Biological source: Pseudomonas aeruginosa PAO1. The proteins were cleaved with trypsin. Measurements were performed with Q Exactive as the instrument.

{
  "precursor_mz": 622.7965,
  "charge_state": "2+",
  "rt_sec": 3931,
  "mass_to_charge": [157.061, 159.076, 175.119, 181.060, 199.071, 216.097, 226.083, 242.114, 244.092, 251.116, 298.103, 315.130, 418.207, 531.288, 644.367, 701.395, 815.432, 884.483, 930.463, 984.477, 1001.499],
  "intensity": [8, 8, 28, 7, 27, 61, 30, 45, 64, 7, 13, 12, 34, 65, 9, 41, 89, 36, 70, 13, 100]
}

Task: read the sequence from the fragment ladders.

The precursor has m/z 622.7965 and charge 2+, which gives a neutral mass of 1243.578 Da.

y series, reading in from the C-terminus, initial value water plus a proton (19.018):
y1 175.119: +156.101 = R
y3 418.207: +243.088 = tentatively D + Q, or E + N, or G + W, order unknown
y4 531.288: +113.081 = L/I
y5 644.367: +113.079 = L/I
y6 701.395: +57.028 = G
y7 815.432: +114.037 = N
y8 930.463: +115.031 = D
y9 1001.499: +71.036 = A
From: last y ion; to: whole peptide (MH+); difference: 243.09 = tentatively D + Q, or E + N, or G + W, order unknown

b ions in order from the N-terminus, measured from a proton (1.007):
b2 244.092: +243.085 = tentatively D + Q, or E + N, or G + W, order unknown
b3 315.130: +71.038 = A

From these steps alone: <gap 243.085>ADNGLL<gap 243.088>R. I and L are not distinguished.

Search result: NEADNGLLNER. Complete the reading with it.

NE weighs 243.086, for the gap of 243.085.
NE weighs 243.086, for the gap of 243.088.
Total: 1243.579 Da calculated, 1243.578 Da from the precursor.

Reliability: 0.99
What each peak is:
- y1, 175.119
- a2, 216.097
- b2-H2O, 226.083
- b2, 244.092
- b3-NH3, 298.103
- b3, 315.130
- y3, 418.207
- y4, 531.288
- y5, 644.367
- y6, 701.395
- y7, 815.432
- y8, 930.463
- y9-NH3, 984.477
- y9, 1001.499